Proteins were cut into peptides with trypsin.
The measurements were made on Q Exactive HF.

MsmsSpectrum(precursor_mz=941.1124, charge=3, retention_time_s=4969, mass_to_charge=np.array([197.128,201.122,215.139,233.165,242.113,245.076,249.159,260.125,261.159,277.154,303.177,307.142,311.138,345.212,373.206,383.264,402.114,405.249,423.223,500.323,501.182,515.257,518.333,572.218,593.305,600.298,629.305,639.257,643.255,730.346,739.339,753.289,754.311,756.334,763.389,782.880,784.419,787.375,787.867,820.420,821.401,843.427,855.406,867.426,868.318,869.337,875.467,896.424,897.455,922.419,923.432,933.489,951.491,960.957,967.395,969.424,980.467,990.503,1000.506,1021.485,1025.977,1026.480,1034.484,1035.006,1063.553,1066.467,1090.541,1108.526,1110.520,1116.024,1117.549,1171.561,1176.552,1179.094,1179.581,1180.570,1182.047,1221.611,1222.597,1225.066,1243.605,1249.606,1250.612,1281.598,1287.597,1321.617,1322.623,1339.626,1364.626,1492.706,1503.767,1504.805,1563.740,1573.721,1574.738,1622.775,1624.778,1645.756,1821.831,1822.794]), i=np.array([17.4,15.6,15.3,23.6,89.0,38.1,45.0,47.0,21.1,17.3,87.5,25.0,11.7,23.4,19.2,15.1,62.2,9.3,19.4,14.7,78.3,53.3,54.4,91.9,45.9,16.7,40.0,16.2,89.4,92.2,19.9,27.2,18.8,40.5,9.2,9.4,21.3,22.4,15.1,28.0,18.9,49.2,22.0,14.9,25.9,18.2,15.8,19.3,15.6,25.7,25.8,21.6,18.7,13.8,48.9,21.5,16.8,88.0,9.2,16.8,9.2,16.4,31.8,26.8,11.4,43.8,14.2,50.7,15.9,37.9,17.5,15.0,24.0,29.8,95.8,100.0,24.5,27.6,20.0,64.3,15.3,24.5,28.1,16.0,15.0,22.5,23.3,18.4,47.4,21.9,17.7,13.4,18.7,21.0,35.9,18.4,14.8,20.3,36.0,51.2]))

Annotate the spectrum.
| m/z | ion |
|---|---|
| 303.177 | y2 |
| 515.257 | y4 |
| 629.305 | y5 |
| 730.346 | y6 |
| 843.427 | y7 |
| 990.503 | y8 |
| 1249.606 | y10 |
| 1364.626 | y11 |
| 1492.706 | y12 |
| 1563.740 | y13 |
| 896.424 | y15^2 |
| 960.957 | y16^2 |
| 1034.484 | y17^2 |
| 1116.024 | y18^2 |
| 1225.066 | y20^2 |
| 1281.598 | y21^2 |
| 260.125 | b3 |
| 373.206 | b4 |
| 1025.977 | y17-NH3^2 |
| 242.113 | b3-H2O |
| 345.212 | a4 |
| 1026.480 | y17-NH3^2 13C |
| 1250.612 | y10 13C |

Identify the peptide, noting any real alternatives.
STAISMYFELDAKDC[Carbamidomethyl]VFITNPDQR (0.99)

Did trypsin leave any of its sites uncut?
Cleavage was missed after K13, for a total of 1.

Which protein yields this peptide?
Tr-type G domain-containing protein (A0A7M7G7I0), residues 72 to 95.